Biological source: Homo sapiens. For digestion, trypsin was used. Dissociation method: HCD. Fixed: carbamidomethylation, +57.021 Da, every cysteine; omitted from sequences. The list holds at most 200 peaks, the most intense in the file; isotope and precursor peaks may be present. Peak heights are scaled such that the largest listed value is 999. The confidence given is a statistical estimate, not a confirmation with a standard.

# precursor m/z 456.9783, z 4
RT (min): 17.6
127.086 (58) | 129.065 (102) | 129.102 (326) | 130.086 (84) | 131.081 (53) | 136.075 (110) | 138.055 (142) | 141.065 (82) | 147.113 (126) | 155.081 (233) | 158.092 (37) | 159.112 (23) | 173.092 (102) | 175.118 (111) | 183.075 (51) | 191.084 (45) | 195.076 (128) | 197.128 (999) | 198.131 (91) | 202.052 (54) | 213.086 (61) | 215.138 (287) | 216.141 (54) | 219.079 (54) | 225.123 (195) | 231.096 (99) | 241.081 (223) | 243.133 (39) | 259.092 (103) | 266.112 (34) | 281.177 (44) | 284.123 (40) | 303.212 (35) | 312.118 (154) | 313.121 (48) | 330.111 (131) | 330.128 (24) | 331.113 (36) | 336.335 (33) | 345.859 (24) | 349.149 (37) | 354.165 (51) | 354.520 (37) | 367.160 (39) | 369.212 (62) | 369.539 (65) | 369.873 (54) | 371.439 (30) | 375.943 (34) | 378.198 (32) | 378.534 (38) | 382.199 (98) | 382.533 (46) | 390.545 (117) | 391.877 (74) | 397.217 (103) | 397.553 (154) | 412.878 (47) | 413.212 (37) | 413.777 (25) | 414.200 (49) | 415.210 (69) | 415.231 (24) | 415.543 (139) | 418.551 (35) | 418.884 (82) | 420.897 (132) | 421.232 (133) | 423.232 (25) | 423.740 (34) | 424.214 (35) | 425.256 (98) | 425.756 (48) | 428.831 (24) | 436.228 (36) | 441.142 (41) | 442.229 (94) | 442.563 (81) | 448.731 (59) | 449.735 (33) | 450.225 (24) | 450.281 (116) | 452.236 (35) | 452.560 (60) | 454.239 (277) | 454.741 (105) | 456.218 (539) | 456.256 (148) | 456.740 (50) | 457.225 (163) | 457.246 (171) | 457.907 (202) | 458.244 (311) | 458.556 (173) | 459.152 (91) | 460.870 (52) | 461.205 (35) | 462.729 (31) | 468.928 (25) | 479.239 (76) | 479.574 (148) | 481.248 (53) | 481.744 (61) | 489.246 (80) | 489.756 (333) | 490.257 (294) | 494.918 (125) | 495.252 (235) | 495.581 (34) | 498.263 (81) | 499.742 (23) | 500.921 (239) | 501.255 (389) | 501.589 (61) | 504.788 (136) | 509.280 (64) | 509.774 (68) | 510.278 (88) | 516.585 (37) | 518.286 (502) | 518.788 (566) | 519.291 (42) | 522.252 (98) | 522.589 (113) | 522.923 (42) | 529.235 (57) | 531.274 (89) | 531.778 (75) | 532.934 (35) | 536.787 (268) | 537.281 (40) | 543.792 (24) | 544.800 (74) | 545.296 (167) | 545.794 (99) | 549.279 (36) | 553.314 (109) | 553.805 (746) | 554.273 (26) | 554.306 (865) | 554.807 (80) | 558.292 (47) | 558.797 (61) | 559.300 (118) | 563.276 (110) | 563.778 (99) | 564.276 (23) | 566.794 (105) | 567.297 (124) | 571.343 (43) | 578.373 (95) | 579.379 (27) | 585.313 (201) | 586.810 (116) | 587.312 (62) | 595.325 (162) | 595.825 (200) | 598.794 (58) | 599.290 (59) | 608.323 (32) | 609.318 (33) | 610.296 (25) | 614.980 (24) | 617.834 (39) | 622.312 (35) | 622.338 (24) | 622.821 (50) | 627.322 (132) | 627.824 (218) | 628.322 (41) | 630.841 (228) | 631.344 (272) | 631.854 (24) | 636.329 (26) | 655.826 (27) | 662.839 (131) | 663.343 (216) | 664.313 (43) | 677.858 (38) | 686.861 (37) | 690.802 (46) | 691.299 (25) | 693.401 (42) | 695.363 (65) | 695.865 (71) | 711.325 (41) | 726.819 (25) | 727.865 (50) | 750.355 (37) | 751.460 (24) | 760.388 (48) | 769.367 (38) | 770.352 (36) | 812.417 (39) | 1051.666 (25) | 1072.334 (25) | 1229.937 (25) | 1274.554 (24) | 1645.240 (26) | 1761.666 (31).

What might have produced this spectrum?
1. ELEEAM[Oxidation]AGERDKFRK (confidence 99%)

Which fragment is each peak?
- y1, 147.11
- y2, 303.21
- y3, 450.28
- y4, 578.37
- y5, 693.40
- y6(2+), 425.26
- y8(2+), 518.29
- y8(3+), 345.86
- y9(2+), 553.81
- y9(3+), 369.54
- y10(2+), 627.32
- y10(3+), 418.55
- y11(2+), 662.84
- y11(3+), 442.23
- b2, 243.13
- y1-H2O, 129.10
- y1-NH3, 130.09
- y4-NH3(2+), 281.18
- y8-H2O(2+), 509.28
- y8-NH3(2+), 509.77
- y9-H2O(2+), 544.80
- y9-NH3(2+), 545.30
- y10-CH4SO(2+), 595.33
- y11-CH4SO(2+), 630.84
- b2-H2O, 225.12
- b3-H2O, 354.17
- a2, 215.14
- int EEA-H2O, 312.12
- int EEA, 330.13
- a2+i, 216.14
- int EEA-H2O+i, 313.12
- y9(3+)+i, 369.87
- y6(2+)+i, 425.76
- y11(3+)+i, 442.56
- y8(2+)+i, 518.79
- y8(2+)+2i, 519.29
- y9-NH3(2+)+i, 545.79
- y9(2+)+i, 554.31
- y9(2+)+2i, 554.81
- y4+i, 579.38
- y10-CH4SO(2+)+i, 595.83
- y11-CH4SO(2+)+i, 631.34